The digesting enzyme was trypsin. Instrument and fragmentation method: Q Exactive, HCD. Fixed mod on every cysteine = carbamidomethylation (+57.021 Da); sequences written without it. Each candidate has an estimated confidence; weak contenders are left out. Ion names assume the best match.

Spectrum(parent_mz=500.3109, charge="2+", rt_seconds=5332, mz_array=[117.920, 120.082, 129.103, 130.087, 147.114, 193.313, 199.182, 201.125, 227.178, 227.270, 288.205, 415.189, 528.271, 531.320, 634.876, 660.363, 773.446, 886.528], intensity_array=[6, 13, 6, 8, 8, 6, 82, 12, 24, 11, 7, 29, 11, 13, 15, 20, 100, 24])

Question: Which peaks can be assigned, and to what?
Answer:
  129.10 y1-H2O
  130.09 y1-NH3
  147.11 y1
  199.18 a2
  227.18 b2
  660.36 y6
  773.45 y7
  886.53 y8

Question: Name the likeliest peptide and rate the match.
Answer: IIIAEVVN[Deamidated]K [0.95]